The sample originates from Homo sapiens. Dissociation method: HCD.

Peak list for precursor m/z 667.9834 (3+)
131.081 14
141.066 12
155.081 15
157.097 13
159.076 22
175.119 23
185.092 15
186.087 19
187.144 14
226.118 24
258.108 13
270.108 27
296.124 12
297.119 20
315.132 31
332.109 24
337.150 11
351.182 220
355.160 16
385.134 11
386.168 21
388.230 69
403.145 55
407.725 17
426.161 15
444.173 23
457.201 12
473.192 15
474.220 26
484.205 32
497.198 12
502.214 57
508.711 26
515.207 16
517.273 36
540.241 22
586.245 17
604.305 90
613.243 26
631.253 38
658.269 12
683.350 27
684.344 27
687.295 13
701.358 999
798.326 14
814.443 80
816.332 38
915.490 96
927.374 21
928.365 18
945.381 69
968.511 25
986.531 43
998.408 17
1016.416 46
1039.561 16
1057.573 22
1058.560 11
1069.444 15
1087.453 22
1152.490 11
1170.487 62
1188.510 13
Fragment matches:
175.119 → y1 +R
388.230 → y4 +GGV
517.273 → y5 +E
604.305 → y6 +S
701.358 → y7 +P
351.182 → y7(2+)
814.443 → y8 +L
407.725 → y8(2+)
915.490 → y9 +T
986.531 → y10 +A
1057.573 → y11 +A
159.076 → b2 +AS
403.145 → b4 +ED
502.214 → b5 +V
631.253 → b6 +E
816.332 → b8 +GQ
945.381 → b9 +E
1016.416 → b10 +A
1087.453 → b11 +A
1188.510 → b12 +T
683.350 → y7-H2O
968.511 → y10-H2O
1039.561 → y11-H2O
141.066 → b2-H2O
270.108 → b3-H2O
385.134 → b4-H2O
484.205 → b5-H2O
613.243 → b6-H2O
798.326 → b8-H2O
927.374 → b9-H2O
998.408 → b10-H2O
1069.444 → b11-H2O
1170.487 → b12-H2O
131.081 → a2
474.220 → a5
157.097 → GV internal
185.092 → PS internal
186.087 → GQ internal
258.108 → QE internal
297.119 → EGQ-H2O internal
315.132 → EGQ internal
332.109 → SED internal
386.168 → GQEA internal
444.173 → EGQE internal
Candidates:
#1 ASEDVEGQEAATLPSEGGVR | very strong, 99%
Calculated mass: 2000.9287 Da; Error: -0.2 ppm; Protein match: CD2 antigen cytoplasmic tail-binding protein 2 (CD2BP2, O95400); Location: 67-86; Species: Homo sapiens; Precursor neutral mass: 2000.928 Da; Residues whose order the peaks leave open: A1-S2, E3-D4, G7-Q8, G17-V19